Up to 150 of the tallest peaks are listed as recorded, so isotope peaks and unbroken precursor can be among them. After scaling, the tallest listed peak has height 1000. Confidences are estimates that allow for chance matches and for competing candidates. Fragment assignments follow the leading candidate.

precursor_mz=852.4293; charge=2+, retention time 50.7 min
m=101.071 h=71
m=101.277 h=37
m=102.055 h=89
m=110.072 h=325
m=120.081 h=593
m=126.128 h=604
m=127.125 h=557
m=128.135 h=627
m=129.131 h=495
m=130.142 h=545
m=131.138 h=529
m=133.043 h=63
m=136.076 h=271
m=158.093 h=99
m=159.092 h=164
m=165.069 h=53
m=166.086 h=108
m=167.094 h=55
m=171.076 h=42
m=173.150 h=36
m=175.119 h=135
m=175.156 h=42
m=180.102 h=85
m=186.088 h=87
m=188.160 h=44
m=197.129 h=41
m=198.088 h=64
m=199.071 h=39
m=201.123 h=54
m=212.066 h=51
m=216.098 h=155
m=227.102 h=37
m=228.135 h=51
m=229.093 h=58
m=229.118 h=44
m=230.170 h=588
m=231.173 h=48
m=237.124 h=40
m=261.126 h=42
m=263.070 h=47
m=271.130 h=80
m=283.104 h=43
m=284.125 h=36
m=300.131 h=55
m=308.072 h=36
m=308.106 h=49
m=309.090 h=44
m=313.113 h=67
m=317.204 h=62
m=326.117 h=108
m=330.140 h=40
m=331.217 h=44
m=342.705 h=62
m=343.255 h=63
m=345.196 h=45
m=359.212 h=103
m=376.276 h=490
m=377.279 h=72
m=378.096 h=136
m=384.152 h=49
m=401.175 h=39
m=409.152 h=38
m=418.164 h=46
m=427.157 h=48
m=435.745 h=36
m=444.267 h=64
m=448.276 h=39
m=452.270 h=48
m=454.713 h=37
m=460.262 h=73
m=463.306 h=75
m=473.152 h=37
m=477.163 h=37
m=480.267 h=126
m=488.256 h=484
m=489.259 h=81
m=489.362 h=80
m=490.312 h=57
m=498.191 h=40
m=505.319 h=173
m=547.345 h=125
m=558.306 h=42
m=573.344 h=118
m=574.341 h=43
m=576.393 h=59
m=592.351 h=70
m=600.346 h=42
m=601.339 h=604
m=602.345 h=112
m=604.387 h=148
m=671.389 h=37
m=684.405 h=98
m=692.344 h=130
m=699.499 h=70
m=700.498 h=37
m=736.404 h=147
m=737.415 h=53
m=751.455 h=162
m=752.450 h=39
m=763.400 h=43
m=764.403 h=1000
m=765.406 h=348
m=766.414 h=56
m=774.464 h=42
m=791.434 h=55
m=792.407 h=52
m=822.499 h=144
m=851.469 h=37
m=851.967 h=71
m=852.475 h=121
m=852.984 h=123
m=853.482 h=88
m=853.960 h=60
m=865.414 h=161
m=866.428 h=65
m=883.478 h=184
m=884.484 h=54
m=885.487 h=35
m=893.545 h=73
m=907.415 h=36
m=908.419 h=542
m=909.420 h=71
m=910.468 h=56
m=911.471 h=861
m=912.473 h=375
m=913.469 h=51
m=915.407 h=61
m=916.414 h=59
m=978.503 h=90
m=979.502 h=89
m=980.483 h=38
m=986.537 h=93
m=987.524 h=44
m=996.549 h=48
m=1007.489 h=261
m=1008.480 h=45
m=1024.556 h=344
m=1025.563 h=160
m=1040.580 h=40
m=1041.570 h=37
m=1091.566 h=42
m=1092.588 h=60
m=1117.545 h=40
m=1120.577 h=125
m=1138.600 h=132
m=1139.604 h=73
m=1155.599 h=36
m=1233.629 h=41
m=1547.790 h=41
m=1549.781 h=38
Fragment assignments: 102.055 (immonium E), 120.081 (immonium F), 126.128 (reporter ion), 127.125 (reporter ion), 128.135 (reporter ion), 129.131 (reporter ion), 130.142 (reporter ion), 131.138 (reporter ion), 136.076 (immonium Y), 166.086 (y1), 230.170 (tag ion), 231.173 (tag ion 13C), 237.124 (y2), 300.131 (NNA internal), 330.140 (NTN internal), 331.217 (a1), 359.212 (b1), 460.262 (a2), 488.256 (b2), 489.259 (b2 13C), 573.344 (a3), 601.339 (b3), 602.345 (b3 13C), 736.404 (a4), 764.403 (b4), 765.406 (b4 13C), 766.414 (b4 13C2), 883.478 (a5), 884.484 (a5 13C), 885.487 (a5 13C2), 911.471 (b5), 912.473 (b5 13C), 913.469 (b5 13C2), 1024.556 (b6), 1025.563 (b6 13C), 1138.600 (b7), 1139.604 (b7 13C)
Putative peptide: [+229.1629]-EEIYFLNTNNAF
Est. probability: 0.99
Modified residues: a TMT 6/10/11-plex tag on the N-terminus
Mass error: +2.1 ppm
Matched intensity: 55%
Bonds covered: 9 of 11
Source protein: Cartilage acidic protein 1 (CRTAC1, Q9NQ79)
Position in protein: 128-139
Species: Homo sapiens
Order taken from the database: T8-N10

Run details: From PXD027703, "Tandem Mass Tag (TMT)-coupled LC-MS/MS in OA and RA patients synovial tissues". The specimen is from Homo sapiens. Experimental condition: run type: fraction series; material: synovial tissue; mixed groups: rheumatoid arthritis pools and osteoarthritis pools; extract: high pH reversed-phase peptide fraction. Enzymatic digestion was performed using trypsin. Instrument used: Q Exactive. Fragmentation used: HCD.